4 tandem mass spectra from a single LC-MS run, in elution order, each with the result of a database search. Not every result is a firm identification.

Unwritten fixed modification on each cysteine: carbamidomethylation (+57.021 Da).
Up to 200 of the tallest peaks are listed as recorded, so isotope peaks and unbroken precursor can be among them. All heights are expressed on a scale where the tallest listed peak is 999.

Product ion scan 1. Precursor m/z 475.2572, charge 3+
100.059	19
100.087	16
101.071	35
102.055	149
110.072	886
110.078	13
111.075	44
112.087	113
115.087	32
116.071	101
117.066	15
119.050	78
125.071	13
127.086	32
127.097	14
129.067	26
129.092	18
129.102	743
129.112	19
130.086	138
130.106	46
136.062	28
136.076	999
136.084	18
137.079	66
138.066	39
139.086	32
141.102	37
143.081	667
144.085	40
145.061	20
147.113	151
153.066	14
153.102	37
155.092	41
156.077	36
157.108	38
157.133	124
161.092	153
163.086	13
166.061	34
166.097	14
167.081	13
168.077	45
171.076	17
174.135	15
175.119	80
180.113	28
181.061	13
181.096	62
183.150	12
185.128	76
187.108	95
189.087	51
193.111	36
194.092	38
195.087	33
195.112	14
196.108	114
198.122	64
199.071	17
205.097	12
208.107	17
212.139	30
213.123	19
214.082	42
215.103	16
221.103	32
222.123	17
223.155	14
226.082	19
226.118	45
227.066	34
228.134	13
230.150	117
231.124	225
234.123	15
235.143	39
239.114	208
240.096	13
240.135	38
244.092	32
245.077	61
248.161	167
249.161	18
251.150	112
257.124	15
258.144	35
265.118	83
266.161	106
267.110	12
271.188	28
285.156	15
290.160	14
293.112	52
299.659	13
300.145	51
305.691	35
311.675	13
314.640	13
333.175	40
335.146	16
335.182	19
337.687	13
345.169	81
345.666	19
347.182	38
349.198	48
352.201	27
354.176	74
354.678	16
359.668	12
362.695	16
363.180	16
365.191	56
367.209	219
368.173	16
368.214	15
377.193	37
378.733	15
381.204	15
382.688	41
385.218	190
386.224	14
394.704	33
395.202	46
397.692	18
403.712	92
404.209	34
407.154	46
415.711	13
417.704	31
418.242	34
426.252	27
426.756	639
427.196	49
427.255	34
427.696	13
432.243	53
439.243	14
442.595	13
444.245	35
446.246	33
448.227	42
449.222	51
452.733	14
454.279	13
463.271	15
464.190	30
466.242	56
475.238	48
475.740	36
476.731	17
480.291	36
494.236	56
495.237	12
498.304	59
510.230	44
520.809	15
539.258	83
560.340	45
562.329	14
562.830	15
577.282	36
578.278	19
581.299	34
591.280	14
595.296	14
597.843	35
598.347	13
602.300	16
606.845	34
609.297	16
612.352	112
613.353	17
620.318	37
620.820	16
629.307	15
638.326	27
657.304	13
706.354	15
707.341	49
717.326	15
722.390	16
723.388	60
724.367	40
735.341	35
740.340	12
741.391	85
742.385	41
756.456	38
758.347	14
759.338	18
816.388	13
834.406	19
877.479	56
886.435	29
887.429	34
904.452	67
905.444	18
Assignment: LATKSS[Phospho]PVKVGEK
Probability: 0.45
Not ruled out: LAT[Phospho]KSSPVKVGEK (prob. 0.25); LATKS[Phospho]SPVKVGEK (prob. 0.15)
The peaks do not settle the modification site.
Source protein: DNA ligase 3 (LIG3, P49916); Taxon: Homo sapiens; Measured neutral mass: 1422.750 Da
Fragment annotation (first sequence):
102.055,immonium E
129.102,y1-H2O
130.086,y1-NH3
130.106,y1-H2O isotope
147.113,y1
157.133,a2
185.128,b2
251.150,b5++
258.144,y2-H2O
333.175,y3
378.733,y7++
432.243,y4
442.595,prec-H3PO4+++
520.809,y10-H3PO4++
560.340,y5
606.845,y12-H3PO4++
620.318,y11++
620.820,y11++ isotope
756.456,y7

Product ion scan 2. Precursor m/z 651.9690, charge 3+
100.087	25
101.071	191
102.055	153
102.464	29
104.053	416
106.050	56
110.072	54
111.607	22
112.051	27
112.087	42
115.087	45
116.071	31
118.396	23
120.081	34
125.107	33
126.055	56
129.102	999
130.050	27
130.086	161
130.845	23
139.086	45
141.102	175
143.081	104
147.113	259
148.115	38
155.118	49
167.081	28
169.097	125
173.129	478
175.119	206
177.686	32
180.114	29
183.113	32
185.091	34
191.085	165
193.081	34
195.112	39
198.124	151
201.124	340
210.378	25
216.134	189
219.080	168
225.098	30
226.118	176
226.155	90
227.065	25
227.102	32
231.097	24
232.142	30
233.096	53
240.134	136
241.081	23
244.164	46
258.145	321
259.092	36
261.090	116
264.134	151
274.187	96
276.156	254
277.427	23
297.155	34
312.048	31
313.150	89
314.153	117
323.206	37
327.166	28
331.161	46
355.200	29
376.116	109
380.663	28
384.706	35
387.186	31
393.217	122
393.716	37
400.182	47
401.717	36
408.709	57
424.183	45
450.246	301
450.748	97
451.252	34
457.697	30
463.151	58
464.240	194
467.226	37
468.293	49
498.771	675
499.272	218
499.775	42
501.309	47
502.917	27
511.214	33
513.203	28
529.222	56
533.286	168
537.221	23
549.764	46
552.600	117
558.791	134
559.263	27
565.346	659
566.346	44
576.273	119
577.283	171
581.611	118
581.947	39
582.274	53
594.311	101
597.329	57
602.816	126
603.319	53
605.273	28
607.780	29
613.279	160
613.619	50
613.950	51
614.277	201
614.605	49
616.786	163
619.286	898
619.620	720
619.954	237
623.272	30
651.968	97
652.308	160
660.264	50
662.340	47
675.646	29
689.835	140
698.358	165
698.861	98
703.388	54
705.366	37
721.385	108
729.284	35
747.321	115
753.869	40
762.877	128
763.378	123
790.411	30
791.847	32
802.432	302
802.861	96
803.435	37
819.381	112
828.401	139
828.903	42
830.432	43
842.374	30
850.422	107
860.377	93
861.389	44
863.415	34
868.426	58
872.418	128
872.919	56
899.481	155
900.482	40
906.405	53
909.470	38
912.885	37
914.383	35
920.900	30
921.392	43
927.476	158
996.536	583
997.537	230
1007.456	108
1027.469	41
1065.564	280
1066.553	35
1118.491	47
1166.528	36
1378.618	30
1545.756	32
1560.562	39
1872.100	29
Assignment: LSMEDSKS[Phospho]PPPKATEEK
Probability: 0.99
Not ruled out: none
Elemental formula: C79H133N20O33PS; Matched intensity: 52%; Source protein: Regulation of nuclear pre-mRNA domain-containing protein 1B (RPRD1B, Q9NQG5); Taxon: Homo sapiens; Measured neutral mass: 1952.885 Da; Order taken from the database: M3-D5, S6-K7, P11-K12, A13-E15
Fragment annotation:
102.055,immonium E
104.053,immonium M
129.102,y1-H2O
130.086,y1-NH3
147.113,y1
148.115,y1 isotope
173.129,a2
183.113,b2-H2O
191.085,internal SM-CO
195.112,internal PP
198.124,internal SK-H2O
201.124,b2
216.134,internal SK
219.080,internal SM
226.155,internal PK
231.097,internal TE
233.096,internal ME-CO
241.081,internal EE-H2O
258.145,y2-H2O
259.092,internal EE
261.090,internal ME
276.156,y2
313.150,internal DSK-H2O
314.153,b3-H2O
323.206,internal PPK
331.161,internal DSK
376.116,internal MED
387.186,y3-H2O
401.717,y7++
450.246,y8++
450.748,y8++ isotope
451.252,y8++ 2nd isotope
463.151,internal SMED
498.771,y9++
499.272,y9++ isotope
499.775,y9++ 2nd isotope
533.286,y10-H3PO4++
576.273,b11-H3PO4++
577.283,y5
582.274,y10++
597.329,y11-H3PO4++
614.277,y16+++
651.968,prec+++
652.308,prec+++ isotope
689.835,y12++
698.358,y13-H3PO4++
698.861,y13-H3PO4++ isotope
762.877,y14-H3PO4++
763.378,y14-H3PO4++ isotope
802.432,y7
802.861,y14-H2O++
803.435,y7 isotope
828.401,y15-H3PO4++
828.903,y15-H3PO4++ isotope
860.377,b8-H3PO4
899.481,y8
900.482,y8 isotope
920.900,y16++
996.536,y9
997.537,y9 isotope
1065.564,y10-H3PO4

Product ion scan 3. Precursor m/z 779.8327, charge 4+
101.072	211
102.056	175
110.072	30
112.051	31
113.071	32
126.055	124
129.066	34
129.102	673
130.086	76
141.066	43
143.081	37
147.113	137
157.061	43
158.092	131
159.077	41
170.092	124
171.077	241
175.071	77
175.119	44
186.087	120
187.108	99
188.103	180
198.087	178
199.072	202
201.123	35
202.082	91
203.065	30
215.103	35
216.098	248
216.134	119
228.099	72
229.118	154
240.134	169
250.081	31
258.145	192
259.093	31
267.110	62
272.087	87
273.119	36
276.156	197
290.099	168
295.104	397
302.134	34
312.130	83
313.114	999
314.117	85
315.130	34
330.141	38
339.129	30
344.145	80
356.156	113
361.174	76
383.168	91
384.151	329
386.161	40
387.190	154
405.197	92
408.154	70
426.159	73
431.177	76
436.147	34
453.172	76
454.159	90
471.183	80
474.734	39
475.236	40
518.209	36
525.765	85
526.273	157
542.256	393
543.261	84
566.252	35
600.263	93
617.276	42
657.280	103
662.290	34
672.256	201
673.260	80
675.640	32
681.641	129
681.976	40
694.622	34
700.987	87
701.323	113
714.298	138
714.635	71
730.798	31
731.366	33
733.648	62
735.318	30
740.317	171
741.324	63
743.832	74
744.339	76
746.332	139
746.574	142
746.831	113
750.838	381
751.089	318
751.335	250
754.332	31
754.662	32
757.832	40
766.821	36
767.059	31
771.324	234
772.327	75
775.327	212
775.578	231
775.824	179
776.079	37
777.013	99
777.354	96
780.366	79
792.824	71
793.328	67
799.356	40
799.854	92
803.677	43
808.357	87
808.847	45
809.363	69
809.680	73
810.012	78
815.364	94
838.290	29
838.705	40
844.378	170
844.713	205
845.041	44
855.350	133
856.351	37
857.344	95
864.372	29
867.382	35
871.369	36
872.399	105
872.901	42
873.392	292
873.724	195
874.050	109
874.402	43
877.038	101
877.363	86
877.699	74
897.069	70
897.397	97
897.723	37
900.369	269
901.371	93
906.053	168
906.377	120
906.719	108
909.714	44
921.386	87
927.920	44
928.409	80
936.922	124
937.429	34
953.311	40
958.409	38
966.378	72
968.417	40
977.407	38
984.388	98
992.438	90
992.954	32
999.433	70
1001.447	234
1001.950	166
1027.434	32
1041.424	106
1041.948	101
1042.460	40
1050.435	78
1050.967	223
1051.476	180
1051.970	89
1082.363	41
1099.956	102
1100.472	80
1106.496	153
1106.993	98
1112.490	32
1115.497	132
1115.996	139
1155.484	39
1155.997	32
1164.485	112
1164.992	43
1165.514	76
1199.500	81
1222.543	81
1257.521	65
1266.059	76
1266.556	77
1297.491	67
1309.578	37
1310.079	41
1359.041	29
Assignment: QSNASSDVEVEEKETSVSKEDT[Phospho]DHEEK
Probability: 0.90
Not ruled out: QSNASSDVEVEEKETSVS[Phospho]KEDTDHEEK (prob. 0.10)
The peaks do not settle the modification site.
Elemental formula: C121H195N34O60P; Matched intensity: 57%; Source protein: PC4 and SFRS1-interacting protein (PSIP1, O75475); Taxon: Homo sapiens; Measured neutral mass: 3115.302 Da; Order taken from the database: Q1-S2, S6-D7, T15-V17, S18-K19, E20-D21
Fragment annotation (first sequence):
101.072,a1
102.056,immonium E
110.072,immonium H
129.102,y1-H2O
130.086,y1-NH3
141.066,internal AS-H2O
147.113,y1
157.061,internal SS-H2O
158.092,internal NA-CO
159.077,internal AS
175.071,internal SS
186.087,internal NA
187.108,internal SV
188.103,a2
198.087,b2-H2O
199.072,b2-NH3
201.123,internal VE-CO
202.082,internal SN
203.065,internal SD
215.103,internal DV
216.098,b2
216.134,internal SK
229.118,internal VE
258.145,y2-H2O
259.093,internal EE
267.110,internal HE
272.087,internal SSD-H2O
273.119,internal SNA
276.156,y2
290.099,internal SSD
302.134,internal SDV
312.130,b3-H2O
313.114,b3-NH3
314.117,b3-NH3 isotope
330.141,b3
344.145,internal DVE
383.168,b4-H2O
384.151,b4-NH3
387.190,y3-H2O
405.197,y3
431.177,internal SDVE
471.183,b5-NH3
542.256,y4
543.261,y4 isotope
600.263,y10-H3PO4++
657.280,y5
672.256,b7-H2O
673.260,b7-H2O isotope
733.648,y18+++
740.317,y6-H3PO4
741.324,y6-H3PO4 isotope
743.832,y13-H3PO4++
744.339,y13-H3PO4++ isotope
757.832,b14-H2O++
771.324,b8-H2O
772.327,b8-H2O isotope
775.327,prec-H2O++++
775.578,prec-NH3++++
775.824,prec-NH3++++ isotope
776.079,prec-NH3++++ 2nd isotope
792.824,y13++
793.328,y13++ isotope
808.357,b15-H2O++
808.847,b15-NH3++
809.680,y20+++
810.012,y20+++ isotope
838.290,y6
855.350,y7-H3PO4
856.351,y7-H3PO4 isotope
857.344,y14++
872.399,y15-H3PO4++
872.901,y15-H3PO4++ isotope
877.038,y22+++
900.369,b9-H2O
901.371,b9-H2O isotope
906.053,y23+++
921.386,y15++
936.922,y16-H3PO4++
937.429,y16-H3PO4++ isotope
977.407,y16-NH3++
984.388,y8-H3PO4
999.433,b10-H2O
1001.447,y17-H3PO4++
1001.950,y17-H3PO4++ isotope
1041.424,y17-H2O++
1050.435,y17++
1082.363,y8
1112.490,y9-H3PO4
1115.497,y19-H3PO4++
1115.996,y19-H3PO4++ isotope
1155.484,y19-H2O++
1164.485,y19++
1164.992,y19++ isotope
1222.543,y21-H3PO4++
1257.521,b12-H2O
1266.059,y22-H3PO4++
1266.556,y22-H3PO4++ isotope
1297.491,y10
1309.578,y23-H3PO4++
1310.079,y23-H3PO4++ isotope

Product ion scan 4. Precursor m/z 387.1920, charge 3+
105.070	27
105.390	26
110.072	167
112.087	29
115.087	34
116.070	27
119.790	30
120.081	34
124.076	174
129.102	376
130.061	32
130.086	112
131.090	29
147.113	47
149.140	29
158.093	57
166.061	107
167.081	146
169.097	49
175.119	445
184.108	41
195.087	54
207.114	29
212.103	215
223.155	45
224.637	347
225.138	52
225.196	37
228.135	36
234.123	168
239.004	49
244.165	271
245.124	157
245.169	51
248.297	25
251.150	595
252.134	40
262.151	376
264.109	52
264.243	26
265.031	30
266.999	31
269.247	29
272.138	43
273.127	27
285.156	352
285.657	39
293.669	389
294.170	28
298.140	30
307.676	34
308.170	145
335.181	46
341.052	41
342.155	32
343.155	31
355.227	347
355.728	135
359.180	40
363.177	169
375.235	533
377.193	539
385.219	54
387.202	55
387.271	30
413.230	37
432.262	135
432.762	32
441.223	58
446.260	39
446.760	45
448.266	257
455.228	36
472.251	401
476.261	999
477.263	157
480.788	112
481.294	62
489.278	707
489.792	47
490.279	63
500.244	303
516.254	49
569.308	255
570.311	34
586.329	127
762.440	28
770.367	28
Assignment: LHGS[Phospho]VPNLSR
Probability: 0.99
Not ruled out: none
Elemental formula: C46H79N16O17P; Matched intensity: 59%; Source protein: Oxysterol-binding protein-related protein 7 (OSBPL7, Q9BZF2); Taxon: Homo sapiens; Measured neutral mass: 1158.554 Da; Order taken from the database: L1-H2, S4-V5
Fragment annotation:
110.072,immonium H
112.087,immonium R-NH3
158.093,y1-NH3
175.119,y1
184.108,internal PN-CO
195.087,internal HG
212.103,internal PN
223.155,a2
228.135,internal NL
245.124,y2-NH3
251.150,b2
262.151,y2
285.156,y5-NH3++
285.657,y5-NH3++ isotope
293.669,y5++
294.170,y5++ isotope
308.170,b3
375.235,y3
377.193,b4-H3PO4
472.251,y4-NH3
476.261,b5-H3PO4
477.263,b5-H3PO4 isotope
489.278,y4
490.279,y4 isotope
569.308,y5-NH3
570.311,y5-NH3 isotope
586.329,y5

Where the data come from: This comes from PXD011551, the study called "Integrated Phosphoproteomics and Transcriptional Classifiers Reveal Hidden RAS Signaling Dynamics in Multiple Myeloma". The sample material stems from Homo sapiens. Cells lysed in guanidine HCl, trypsin digested, desalted on C18, phosphopeptides enriched by Fe3+-IMAC; nanoLC 3.5 h gradient on C18, Q Exactive Plus, data-dependent HCD, label-free. The sample: health: multiple myeloma; strain: AMO-1; extract: phosphopeptide enrichment (Fe3+-IMAC). The proteins had been digested by trypsin. Acquisition details: instrument Q Exactive Plus, fragmentation HCD.